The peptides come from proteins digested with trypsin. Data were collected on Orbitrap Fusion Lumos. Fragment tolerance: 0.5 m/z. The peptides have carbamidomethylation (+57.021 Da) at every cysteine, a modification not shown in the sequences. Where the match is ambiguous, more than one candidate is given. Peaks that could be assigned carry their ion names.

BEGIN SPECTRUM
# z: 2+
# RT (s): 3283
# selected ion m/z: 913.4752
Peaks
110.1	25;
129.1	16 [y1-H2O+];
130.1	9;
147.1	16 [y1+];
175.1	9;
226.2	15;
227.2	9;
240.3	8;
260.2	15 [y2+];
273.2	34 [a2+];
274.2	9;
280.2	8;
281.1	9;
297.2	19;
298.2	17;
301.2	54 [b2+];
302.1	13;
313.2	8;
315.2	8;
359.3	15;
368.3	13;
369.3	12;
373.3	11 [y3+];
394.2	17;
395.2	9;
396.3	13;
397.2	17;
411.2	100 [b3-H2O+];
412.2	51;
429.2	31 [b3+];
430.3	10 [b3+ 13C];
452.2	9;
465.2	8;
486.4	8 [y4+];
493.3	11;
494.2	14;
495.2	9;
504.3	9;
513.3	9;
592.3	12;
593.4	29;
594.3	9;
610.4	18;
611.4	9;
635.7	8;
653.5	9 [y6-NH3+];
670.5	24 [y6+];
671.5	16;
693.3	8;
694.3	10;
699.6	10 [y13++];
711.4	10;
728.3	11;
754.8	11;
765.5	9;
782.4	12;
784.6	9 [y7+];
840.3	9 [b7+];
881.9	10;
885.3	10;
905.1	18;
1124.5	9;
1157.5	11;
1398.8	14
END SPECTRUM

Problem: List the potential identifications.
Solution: HYQPQDATTNPSLLLK
P(correct): 99%

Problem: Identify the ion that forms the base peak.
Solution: mz=411.2; ion=b3-H2O+; description=the first 3 residues (HYQ), charge 1+ after loss of water

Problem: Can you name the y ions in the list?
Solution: y1, y2, y3, y4, y6, y7 and y13.

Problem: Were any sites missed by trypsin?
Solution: None present.

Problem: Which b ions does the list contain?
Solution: b2, b3 and b7.